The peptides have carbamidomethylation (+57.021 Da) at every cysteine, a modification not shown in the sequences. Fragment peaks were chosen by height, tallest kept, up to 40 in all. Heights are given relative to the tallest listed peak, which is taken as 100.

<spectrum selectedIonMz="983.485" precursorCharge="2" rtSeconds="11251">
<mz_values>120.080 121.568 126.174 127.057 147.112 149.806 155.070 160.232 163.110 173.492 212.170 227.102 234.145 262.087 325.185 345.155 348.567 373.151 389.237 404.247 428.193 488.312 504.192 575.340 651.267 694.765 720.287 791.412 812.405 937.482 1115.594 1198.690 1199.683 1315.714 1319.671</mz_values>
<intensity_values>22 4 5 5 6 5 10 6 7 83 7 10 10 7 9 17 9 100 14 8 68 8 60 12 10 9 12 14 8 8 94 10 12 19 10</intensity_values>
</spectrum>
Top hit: (pyro)-QNFMFSLPNITDSVIEK
Assignment confidence: almost certain, 99%
Mods: cyclisation to pyroglutamate on the N-terminus; Formula: C89H136N20O28S; Theoretical neutral mass: 1964.9554 Da; Matched intensity: 57%; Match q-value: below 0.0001; Protein match: Interferon inducible GTPase 1C (Iigp1c, Q3UED7); Protein positions: 256-272; Neutral mass: 1964.955 Da; Stretches of unproven order: Q1-F3, S6-L7, P8-I10, T11-D12, I15-E16
Matched peaks: 147.112 = y1; 389.237 = y3; 488.312 = y4; 575.340 = y5; 791.412 = y7; 1115.594 = y10; 1315.714 = y12; 373.151 = b3; 504.192 = b4; 651.267 = b5; 720.287 = b6-H2O; 345.155 = a3; 325.185 = LPN internal; 120.080 = imm. F

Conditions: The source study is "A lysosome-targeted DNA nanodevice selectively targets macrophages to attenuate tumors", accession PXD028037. The biological material was derived from Mus musculus. Protein digestion was performed with trypsin. Note that the data were acquired on Orbitrap Fusion Lumos with HCD fragmentation.